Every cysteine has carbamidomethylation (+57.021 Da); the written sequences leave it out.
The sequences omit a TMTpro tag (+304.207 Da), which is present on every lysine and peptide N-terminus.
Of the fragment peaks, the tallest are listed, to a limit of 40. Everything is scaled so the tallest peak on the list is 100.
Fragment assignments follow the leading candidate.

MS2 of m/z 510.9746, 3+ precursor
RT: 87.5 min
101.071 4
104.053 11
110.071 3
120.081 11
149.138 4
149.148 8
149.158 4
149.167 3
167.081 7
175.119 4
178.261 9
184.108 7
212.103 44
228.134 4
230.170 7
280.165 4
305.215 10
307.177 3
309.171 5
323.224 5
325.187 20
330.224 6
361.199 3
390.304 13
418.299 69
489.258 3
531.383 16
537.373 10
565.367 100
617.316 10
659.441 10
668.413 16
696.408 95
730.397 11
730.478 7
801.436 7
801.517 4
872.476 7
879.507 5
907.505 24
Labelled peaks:
418.299	b1
531.383	b2
390.304	a1
730.397	y5
617.316	y4
305.215	cleaved tag
659.441	b3
872.476	y7
730.478	b4
801.436	y6
801.517	b5
175.119	y1
101.071	Imm-Q
361.199	y2
489.258	y3
Proposed peptide: LLQAAIQQWR
Certainty: secure, 99%
PTMs: only the fixed ones | Theoretical neutral mass: 1529.9003 Da | Precursor mass error: +1.1 ppm | Matched intensity: 30% | Bonds covered: 9 of 9 | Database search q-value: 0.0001 | Protein match: Nucleoside diphosphate-linked moiety X motif 6 (Nudt6, Q8CH40) | Residues: 74-83 | Organism: Mus musculus | Order not fixed by the main ion series: none

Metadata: The sample was prepared from Mus musculus. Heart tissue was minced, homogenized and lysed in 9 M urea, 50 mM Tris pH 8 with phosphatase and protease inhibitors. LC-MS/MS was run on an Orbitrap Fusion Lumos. Experimental condition: material: heart. Digestion protease: trypsin. Note that the data were acquired on Orbitrap Fusion Lumos with HCD fragmentation.